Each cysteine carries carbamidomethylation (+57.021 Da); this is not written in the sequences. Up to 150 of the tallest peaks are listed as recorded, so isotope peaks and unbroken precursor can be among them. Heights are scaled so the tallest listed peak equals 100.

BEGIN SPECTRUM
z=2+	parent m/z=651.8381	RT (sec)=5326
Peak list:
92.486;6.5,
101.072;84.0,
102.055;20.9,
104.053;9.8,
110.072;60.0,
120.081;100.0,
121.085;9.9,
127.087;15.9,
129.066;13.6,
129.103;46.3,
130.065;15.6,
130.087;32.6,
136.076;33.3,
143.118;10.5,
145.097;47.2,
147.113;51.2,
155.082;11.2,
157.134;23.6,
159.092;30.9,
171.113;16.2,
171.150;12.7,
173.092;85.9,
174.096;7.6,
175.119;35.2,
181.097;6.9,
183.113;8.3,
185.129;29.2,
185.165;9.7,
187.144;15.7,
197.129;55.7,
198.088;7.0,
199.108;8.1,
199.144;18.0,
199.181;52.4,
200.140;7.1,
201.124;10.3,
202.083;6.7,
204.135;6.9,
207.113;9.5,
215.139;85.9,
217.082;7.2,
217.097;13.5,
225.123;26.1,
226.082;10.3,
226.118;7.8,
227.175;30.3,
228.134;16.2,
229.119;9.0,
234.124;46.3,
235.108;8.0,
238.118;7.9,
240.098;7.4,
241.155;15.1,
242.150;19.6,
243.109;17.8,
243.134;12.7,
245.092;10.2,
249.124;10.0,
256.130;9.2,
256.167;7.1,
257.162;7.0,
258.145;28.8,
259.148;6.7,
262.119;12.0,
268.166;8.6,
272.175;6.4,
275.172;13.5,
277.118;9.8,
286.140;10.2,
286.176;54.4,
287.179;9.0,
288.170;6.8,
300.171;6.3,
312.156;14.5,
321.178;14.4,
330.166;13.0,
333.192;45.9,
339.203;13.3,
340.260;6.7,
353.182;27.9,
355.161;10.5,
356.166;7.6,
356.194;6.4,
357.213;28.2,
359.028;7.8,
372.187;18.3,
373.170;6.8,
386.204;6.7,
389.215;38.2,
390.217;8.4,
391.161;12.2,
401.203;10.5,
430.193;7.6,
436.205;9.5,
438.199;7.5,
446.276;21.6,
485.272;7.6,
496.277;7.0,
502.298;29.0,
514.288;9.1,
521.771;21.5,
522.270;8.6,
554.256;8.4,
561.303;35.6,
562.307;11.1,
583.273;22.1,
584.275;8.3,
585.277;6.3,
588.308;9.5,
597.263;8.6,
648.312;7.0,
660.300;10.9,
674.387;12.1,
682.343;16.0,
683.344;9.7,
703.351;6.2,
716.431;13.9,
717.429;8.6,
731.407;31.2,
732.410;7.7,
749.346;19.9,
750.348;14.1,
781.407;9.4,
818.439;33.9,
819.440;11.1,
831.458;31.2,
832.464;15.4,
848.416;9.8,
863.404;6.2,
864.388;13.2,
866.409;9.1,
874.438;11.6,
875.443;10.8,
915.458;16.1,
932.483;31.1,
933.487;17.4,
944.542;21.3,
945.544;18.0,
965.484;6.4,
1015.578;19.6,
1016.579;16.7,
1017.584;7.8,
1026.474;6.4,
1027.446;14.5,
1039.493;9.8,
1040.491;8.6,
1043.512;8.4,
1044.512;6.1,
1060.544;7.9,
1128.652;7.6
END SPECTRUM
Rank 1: ELQNSGIDLWK (99%)
Mods: none | Chemical formula: C58H91N15O19 | Precursor error: +0.1 ppm | Share of listed intensity explained: 31% | Precursor neutral mass: 1301.662 Da | Order taken from the database: E1-L2
Fragment annotation: 101.072 imm(Q) | 102.055 a1 | 129.103 y1-H2O | 130.087 y1-NH3 | 147.113 y1 | 159.092 imm(W) | 215.139 a2 | 225.123 b2-H2O | 243.134 b2 | 258.145 internal-SGI | 259.148 internal-SGI isotope | 286.140 internal-GID | 333.192 y2 | 353.182 b3-H2O | 356.194 internal-LQN | 372.187 internal-NSGI | 373.170 internal-SGID | 446.276 y3 | 521.771 y9-H2O++ | 522.270 y9-H2O++ isotope | 554.256 b5-H2O | 561.303 y4 | 562.307 y4 isotope | 674.387 y5 | 731.407 y6 | 732.410 y6 isotope | 818.439 y7 | 819.440 y7 isotope | 915.458 y8-NH3 | 932.483 y8 | 933.487 y8 isotope | 1043.512 y9-NH3 | 1044.512 y9-NH3 isotope | 1060.544 y9
Probable co-eluting peptide: TAIAIDTIINQK, 2+, precursor 650.88. Ions: 173.092 b2 | 275.172 y2 | 286.176 b3 | 357.213 b4 | 389.215 y3 | 502.298 y4 | 716.431 y6 | 831.458 y7 | 944.542 y8 | 1015.578 y9

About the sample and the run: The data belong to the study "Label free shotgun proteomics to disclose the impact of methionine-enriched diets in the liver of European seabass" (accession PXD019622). The sample was obtained from Dicentrarchus labrax. European seabass juveniles were fed plant-based diets with four dietary methionine levels (0.77%, 1%, 1.36% and 1.66% w/w; 1% is the reference diet) for 85 days in triplicate tanks. Liver proteomes of three fish per tank (nine per diet) were compared by label-free shotgun proteomics to assess the hepatic response to methionine supplementation. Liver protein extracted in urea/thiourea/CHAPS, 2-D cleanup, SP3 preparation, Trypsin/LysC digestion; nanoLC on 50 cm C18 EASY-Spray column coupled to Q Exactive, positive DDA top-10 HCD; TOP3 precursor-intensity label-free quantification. Conditions of this sample: material: liver; time: 85 days of feeding. Proteins were digested with trypsin. Mass spectrometer: Q Exactive.